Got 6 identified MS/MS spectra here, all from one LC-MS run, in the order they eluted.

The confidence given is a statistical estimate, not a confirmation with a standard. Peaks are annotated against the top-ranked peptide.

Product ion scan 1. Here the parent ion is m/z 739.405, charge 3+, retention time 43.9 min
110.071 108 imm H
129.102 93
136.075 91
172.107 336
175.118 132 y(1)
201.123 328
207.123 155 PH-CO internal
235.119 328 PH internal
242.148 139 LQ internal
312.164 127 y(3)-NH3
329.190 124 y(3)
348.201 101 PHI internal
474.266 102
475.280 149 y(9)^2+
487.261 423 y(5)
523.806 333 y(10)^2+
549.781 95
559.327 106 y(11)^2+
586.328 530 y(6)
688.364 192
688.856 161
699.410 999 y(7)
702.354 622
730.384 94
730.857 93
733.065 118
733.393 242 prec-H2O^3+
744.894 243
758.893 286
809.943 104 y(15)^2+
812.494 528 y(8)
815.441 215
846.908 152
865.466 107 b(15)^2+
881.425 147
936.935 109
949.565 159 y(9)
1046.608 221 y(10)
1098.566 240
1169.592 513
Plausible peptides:
  [Acetyl]-AEVQKLQMEAPHIIVGTPGR, highly likely
Modifications: acetylation on the N-terminus
Bonds covered: 10 of 19
Organism: Homo sapiens
Order not fixed by the main ion series: A1-K5, L6-E9, G16-T17, P18-G19

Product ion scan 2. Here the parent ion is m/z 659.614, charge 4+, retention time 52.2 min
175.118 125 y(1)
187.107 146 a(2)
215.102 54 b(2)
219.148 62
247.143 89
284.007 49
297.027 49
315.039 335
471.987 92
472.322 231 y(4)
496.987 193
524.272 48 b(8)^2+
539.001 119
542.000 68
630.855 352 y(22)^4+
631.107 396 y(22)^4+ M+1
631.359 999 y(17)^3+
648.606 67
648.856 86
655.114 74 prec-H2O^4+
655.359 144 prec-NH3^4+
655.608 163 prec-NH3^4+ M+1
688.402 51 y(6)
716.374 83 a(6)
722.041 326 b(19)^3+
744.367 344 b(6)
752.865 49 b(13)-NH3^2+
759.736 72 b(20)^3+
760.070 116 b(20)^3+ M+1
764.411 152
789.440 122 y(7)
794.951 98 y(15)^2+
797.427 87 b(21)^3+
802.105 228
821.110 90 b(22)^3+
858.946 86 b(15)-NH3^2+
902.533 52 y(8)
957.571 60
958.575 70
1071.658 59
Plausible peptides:
  DVIMREFRSGSSRVLITTDLLAR, highly likely
Modifications: none
Bonds covered: 11 of 22
Order not fixed by the main ion series: I3-E6, F7-R8, S9-L15, T18-D19

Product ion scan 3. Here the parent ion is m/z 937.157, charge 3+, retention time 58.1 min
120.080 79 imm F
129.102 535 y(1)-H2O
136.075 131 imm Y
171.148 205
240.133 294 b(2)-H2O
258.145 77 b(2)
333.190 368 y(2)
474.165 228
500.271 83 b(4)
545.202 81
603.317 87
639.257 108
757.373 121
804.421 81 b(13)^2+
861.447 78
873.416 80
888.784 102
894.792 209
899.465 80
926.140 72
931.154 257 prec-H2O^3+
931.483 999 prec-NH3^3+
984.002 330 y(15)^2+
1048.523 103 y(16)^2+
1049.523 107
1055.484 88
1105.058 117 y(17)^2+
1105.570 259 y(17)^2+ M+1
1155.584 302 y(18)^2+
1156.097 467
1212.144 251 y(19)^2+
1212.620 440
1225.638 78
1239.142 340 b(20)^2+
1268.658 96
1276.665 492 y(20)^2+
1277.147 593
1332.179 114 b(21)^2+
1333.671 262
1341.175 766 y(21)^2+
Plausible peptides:
  KEELTLEGIRQFYINVEREEWK, highly likely
Modifications: none
Bonds covered: 10 of 21
Organism: Homo sapiens
Order not fixed by the main ion series: G8-Y13, I14-E20

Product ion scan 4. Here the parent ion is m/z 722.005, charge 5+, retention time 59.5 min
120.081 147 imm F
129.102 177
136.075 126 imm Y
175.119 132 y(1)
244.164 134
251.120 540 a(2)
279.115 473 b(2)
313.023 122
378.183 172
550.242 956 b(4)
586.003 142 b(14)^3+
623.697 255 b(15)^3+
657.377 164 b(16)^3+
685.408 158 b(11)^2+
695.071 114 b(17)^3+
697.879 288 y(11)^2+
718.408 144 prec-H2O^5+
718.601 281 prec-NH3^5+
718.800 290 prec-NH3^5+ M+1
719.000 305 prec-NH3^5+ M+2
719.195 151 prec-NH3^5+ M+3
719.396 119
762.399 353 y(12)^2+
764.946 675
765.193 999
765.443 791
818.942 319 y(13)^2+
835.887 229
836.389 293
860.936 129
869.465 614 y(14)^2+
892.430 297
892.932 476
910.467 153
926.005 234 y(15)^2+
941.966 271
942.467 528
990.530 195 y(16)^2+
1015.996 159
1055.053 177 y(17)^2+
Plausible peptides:
  FMRDPIRILVKKEELTLEGIRQFYINVER, highly likely
Modifications: none
Bonds covered: 11 of 28
Organism: Homo sapiens
Order not fixed by the main ion series: F1-M2, R3-D4, P5-K11, G19-E28

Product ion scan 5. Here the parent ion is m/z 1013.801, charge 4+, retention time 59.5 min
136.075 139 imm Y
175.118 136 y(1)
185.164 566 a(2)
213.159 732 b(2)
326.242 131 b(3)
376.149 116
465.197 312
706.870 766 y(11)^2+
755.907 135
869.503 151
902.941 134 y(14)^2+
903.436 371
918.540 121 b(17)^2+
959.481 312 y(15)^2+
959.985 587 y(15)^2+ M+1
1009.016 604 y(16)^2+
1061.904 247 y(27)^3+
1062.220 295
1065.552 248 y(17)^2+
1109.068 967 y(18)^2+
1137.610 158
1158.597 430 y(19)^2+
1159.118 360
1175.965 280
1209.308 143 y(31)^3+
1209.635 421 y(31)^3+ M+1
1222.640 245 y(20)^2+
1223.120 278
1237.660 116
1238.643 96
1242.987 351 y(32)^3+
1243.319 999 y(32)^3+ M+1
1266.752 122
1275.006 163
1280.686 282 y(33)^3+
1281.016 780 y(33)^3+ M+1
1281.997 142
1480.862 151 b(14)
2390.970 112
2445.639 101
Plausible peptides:
  VLITTDLLARGIDVQQVSLVINYDLPTNRENYIHR, highly likely
Modifications: none
Bonds covered: 14 of 34
Order not fixed by the main ion series: V1-L2, T5-L8, A9-V14, N22-D24, L25-H34

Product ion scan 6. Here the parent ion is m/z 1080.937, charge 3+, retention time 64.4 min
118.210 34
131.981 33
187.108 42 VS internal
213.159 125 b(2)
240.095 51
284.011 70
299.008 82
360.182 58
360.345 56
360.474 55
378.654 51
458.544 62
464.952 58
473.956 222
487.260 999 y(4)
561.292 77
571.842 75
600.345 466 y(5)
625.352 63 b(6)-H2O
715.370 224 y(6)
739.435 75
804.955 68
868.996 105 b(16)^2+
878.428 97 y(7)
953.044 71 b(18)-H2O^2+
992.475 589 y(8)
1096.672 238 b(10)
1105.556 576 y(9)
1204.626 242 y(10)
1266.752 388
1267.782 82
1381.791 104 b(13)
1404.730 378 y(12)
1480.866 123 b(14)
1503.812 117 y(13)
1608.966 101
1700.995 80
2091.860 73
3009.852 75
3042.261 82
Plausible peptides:
  VLITTDLLARGIDVQQVSLVINYDLPTNR picked at isotope +1, highly likely
Modifications: none
Bonds covered: 13 of 28
Order not fixed by the main ion series: V1-L2, I3-R10, G11-D13, S18-L19, P26-R29

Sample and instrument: Biological source: Homo sapiens. The protease here was trypsin. Fragmentation technique: HCD.